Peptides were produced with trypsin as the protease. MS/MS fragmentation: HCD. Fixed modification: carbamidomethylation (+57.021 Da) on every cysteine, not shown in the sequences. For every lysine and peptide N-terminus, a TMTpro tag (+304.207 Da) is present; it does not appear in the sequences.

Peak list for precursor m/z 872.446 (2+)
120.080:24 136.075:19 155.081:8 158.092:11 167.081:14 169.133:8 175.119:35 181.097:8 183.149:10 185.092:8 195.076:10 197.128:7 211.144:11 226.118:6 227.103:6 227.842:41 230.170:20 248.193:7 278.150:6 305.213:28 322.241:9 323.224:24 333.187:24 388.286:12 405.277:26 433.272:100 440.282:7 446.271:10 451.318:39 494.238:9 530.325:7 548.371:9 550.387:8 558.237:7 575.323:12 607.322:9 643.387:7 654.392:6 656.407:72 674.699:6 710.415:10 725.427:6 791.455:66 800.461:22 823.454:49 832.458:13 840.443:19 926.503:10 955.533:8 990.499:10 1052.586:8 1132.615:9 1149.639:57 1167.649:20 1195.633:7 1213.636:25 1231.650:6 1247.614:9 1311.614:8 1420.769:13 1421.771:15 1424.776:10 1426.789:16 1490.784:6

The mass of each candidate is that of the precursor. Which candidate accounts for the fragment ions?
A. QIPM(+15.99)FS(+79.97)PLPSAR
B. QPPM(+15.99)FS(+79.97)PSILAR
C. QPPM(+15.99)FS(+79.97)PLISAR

Answer: C (QPPM(+15.99)FS(+79.97)PLISAR). Matched b and y ions stand at 4 for A, 5 for B and 7 for C.

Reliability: 99%
Annotation: {"120.080": "imm(F)", "158.092": "y1-NH3+", "175.119": "y1+", "305.213": "tag ion", "333.187": "y3+", "405.277": "a1+", "433.272": "b1+", "446.271": "y4+", "530.325": "b2+", "607.322": "y11-H3PO4++", "656.407": "y6+", "710.415": "b4-CH4SO+", "725.427": "y7-H3PO4+", "823.454": "parent-H3PO4++", "840.443": "parent-CH4SO++", "990.499": "b6-H3PO4+", "1213.636": "y11-H3PO4+", "1247.614": "y11-CH4SO+", "1311.614": "y11+"}